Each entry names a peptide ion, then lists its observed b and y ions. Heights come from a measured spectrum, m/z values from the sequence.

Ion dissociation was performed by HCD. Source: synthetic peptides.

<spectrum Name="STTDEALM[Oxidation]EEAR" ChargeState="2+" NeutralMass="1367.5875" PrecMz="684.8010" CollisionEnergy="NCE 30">
<m_z>175.119 189.087 246.156 504.241 590.761 641.285 651.277 764.361 835.398 964.440 1079.467 1180.515</m_z>
<y>0.60 0.61 0.43 0.42 0.19 0.19 0.94 0.99 1.00 0.48 0.40 0.41</y>
<assignment>"y1+" "b2+" "y2+" "y4+" "y10++" "y11++" "y5+" "y6+" "y7+" "y8+" "y9+" "y10+"</assignment>
</spectrum>

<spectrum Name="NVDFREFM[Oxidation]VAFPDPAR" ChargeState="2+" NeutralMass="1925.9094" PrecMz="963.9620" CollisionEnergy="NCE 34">
<m_z>175.119 214.119 329.146 343.209 555.289 632.315 702.357 761.358 773.394 799.893 872.462 1019.498 1372.635 1584.715 1681.768</m_z>
<y>0.19 0.02 0.02 1.00 0.03 0.02 0.02 0.02 0.04 0.05 0.02 0.01 0.01 0.06 0.01</y>
<assignment>"y1+" "b2+" "b3+" "y3+" "y5+" "b5+" "y6+" "b6+" "y7+" "y13++" "y8+" "y9+" "b11+" "b13+" "b14+"</assignment>
</spectrum>

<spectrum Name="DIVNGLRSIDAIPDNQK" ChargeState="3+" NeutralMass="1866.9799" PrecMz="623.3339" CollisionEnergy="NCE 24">
<m_z>147.113 229.118 301.151 328.187 357.693 384.722 389.214 428.238 442.230 484.780 499.251 504.241 542.293 577.812 601.294 612.335 628.833 634.354 685.375 713.886 714.378 768.436 770.908 785.415 820.442 855.468 900.442 968.552 1083.579 1154.616 1267.700</m_z>
<y>0.01 0.27 0.22 0.08 0.01 0.01 0.03 0.05 0.01 0.02 0.01 0.02 0.15 0.22 1.00 0.01 0.02 0.03 0.03 0.15 0.14 0.01 0.53 0.06 0.67 0.08 0.16 0.04 0.03 0.26 0.06</y>
<assignment>"y1+" "b2+" "y5++" "b3+" "y6++" "b7++" "y3+" "b8++" "b4+" "b9++" "b5+" "y4+" "b10++" "b11++" "y5+" "b6+" "y11++" "b12++" "y12++" "y13++" "y6+" "b7+" "y14++" "y7+" "y15++" "b8+" "y8+" "b9+" "b10+" "b11+" "b12+"</assignment>
</spectrum>